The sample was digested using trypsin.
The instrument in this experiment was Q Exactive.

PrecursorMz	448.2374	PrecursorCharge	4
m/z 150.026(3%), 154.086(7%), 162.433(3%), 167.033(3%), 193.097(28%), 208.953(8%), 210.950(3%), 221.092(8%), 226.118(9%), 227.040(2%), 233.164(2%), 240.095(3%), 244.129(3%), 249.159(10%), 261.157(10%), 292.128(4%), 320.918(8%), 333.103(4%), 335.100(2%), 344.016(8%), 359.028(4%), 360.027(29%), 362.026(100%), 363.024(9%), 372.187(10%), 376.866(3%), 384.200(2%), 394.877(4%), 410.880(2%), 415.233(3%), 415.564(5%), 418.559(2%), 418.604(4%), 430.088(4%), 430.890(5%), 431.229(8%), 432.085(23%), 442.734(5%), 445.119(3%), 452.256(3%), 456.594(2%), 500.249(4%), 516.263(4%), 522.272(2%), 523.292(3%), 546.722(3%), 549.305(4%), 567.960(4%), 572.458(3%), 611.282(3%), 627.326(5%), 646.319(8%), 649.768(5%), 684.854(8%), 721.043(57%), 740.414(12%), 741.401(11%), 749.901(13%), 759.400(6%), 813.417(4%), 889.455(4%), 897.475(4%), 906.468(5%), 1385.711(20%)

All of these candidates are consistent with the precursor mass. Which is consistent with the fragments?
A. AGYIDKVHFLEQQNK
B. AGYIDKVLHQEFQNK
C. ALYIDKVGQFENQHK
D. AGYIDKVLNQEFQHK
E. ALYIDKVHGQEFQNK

A, sequence AGYIDKVHFLEQQNK.

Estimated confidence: confident
What each peak is: y_2 261.157, y_5 646.319, y_6 759.400, y_7 906.468, y_8^2 522.272, y_11 1385.711, y_12^2 749.901, b_3 292.128, b_8^2 442.734, b_9^2 516.263, y_2-NH3 244.129, y_3-NH3 372.187, y_4-NH3 500.249, y_6-H2O 741.401, y_7-NH3 889.455, y_10-NH3^2 627.326, y_11-NH3^2 684.854, b_14-H2O^2 813.417, int. VHF 384.200